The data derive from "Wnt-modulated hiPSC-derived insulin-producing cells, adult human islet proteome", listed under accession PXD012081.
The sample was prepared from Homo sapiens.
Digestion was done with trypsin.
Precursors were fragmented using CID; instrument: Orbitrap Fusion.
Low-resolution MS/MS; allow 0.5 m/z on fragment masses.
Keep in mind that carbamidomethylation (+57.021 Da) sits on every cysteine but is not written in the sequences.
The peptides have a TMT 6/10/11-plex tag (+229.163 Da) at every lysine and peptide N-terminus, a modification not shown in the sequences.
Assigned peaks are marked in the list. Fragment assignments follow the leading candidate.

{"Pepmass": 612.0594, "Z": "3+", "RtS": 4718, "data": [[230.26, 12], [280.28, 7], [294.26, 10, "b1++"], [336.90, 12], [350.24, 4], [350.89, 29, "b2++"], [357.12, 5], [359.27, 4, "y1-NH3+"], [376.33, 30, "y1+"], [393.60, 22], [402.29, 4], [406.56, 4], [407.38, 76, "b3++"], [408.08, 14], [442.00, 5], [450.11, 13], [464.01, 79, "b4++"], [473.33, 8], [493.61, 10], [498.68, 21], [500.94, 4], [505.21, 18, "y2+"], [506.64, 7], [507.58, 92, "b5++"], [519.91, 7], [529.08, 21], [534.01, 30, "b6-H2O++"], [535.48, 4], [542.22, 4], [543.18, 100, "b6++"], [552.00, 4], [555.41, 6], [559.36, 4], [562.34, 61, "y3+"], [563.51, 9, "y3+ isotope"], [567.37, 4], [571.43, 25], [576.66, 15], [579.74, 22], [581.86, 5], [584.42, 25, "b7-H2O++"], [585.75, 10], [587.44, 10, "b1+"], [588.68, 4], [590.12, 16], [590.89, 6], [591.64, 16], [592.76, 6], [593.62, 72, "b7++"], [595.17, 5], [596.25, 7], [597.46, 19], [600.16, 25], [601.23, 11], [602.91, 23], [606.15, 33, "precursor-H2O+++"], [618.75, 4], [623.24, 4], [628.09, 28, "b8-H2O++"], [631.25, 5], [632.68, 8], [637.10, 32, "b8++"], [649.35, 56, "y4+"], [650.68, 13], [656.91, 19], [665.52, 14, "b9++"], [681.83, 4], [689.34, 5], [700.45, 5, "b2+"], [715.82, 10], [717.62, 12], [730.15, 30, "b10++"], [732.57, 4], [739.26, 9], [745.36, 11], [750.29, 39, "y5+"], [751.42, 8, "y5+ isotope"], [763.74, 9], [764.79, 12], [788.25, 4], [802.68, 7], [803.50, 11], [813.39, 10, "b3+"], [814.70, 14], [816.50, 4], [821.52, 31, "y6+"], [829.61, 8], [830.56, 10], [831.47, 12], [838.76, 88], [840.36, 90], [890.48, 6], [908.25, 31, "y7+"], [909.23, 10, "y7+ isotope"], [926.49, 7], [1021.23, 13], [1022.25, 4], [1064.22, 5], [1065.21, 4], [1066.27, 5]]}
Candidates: {"KLLLSATSGEK": "99%"}
PTMs: only the fixed ones; Molecular formula: C74[13C]12H151N16[15N]3O23; Theoretical neutral mass: 1833.1544 Da; Mass error: +1.1 ppm; Explained intensity: 54%; Bond coverage: 10 of 10; Organism: Homo sapiens